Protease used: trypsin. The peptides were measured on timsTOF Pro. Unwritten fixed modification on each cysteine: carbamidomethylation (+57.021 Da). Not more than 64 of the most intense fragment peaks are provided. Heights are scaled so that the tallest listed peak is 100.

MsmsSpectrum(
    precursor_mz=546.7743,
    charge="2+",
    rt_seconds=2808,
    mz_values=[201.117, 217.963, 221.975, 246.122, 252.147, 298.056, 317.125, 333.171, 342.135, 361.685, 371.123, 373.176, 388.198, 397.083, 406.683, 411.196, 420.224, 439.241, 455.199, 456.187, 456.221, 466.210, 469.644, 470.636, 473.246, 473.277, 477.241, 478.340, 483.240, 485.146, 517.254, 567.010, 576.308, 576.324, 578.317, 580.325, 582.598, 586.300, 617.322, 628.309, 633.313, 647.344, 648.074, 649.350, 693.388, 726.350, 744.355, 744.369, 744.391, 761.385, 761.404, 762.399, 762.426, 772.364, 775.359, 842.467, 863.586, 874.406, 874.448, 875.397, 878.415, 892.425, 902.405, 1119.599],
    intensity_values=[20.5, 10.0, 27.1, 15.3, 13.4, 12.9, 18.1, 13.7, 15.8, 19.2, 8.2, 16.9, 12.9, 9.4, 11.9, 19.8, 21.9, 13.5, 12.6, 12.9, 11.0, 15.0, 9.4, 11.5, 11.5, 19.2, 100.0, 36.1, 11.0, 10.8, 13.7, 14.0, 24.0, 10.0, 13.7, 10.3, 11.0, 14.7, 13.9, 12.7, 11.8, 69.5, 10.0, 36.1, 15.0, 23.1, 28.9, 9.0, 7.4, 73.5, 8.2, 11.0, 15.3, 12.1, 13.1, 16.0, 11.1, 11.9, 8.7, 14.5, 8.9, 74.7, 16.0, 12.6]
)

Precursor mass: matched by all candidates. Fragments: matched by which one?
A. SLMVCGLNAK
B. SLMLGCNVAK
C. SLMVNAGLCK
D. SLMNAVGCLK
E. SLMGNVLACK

D (SLMNAVGCLK). The matched b and y ions number 3 for A, 3 for B, 4 for C, 7 for D and 2 for E.

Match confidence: firm
Peaks accounted for: 477.241 (y4); 892.425 (y8); 647.344 (y6); 420.224 (y3); 317.125 (int. MNA); 875.397 (y8-NH3); 517.254 (b5); 576.324 (y5); 744.369 (y7-NH3); 761.404 (y7)